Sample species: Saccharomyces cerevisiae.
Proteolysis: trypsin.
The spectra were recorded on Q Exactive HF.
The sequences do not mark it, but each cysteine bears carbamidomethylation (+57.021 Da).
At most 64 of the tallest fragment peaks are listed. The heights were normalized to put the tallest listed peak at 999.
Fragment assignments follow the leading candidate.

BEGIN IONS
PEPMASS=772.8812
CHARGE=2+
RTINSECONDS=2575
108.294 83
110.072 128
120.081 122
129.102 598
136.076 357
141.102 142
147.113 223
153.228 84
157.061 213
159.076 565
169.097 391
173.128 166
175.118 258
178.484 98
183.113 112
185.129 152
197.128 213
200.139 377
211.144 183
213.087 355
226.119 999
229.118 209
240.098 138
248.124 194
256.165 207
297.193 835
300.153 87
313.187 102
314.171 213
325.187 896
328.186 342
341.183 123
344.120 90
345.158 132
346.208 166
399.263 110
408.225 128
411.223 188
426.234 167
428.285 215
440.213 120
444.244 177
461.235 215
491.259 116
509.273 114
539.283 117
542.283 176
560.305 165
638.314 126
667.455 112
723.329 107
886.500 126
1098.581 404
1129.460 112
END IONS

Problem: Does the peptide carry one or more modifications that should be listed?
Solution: None to report.

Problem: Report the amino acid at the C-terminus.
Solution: That is lysine (K).

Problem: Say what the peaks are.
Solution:
129.102: y1-H2O
147.113: y1
159.076: b2
346.208: y3
461.235: y4
560.305: y5
886.500: y8
1098.581: y10

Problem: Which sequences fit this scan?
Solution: SASSNPDINVVDAQK
Estimated confidence: 0.99